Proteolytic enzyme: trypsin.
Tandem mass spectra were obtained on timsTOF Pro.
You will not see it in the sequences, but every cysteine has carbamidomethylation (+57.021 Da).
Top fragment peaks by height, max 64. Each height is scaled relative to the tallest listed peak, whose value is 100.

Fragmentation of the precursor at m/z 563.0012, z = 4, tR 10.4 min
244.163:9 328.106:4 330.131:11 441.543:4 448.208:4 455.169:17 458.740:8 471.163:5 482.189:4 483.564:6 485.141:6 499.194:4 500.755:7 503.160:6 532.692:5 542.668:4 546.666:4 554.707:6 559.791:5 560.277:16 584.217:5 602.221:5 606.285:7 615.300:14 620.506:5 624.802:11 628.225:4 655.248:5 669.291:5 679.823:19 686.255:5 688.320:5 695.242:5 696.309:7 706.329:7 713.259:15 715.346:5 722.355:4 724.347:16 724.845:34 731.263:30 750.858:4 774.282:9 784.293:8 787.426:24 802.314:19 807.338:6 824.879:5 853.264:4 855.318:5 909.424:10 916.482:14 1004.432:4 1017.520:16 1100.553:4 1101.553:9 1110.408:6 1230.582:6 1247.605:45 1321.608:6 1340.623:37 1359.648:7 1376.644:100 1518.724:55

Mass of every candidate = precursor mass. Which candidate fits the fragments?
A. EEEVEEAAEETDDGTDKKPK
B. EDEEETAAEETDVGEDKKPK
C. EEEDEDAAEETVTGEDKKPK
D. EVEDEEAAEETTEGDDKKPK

Option D.

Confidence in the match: 0.99
Fragment assignments: 1376.644 is y12+, 1518.724 is y14+, 1247.605 is y11+, 731.263 is b6+, 787.426 is y7+, 802.314 is b7+, 679.823 is y12-H2O++, 455.169 is b4-H2O+, 1017.520 is y9+, 724.347 is y13++, 713.259 is b6-H2O+, 615.300 is y11-H2O++, 916.482 is y8+, 330.131 is internal EEA, 1101.553 is y10-NH3+, 244.163 is y2+, 458.740 is y8++, 784.293 is b7-H2O+, 1359.648 is y12-NH3+, 500.755 is y9-NH3++, 503.160 is internal EDEE, 1230.582 is y11-NH3+, 584.217 is b5-H2O+, 602.221 is b5+, 559.791 is y10++, 715.346 is y13-H2O++, 669.291 is b18+++, 750.858 is y14-H2O++, 1100.553 is y10-H2O+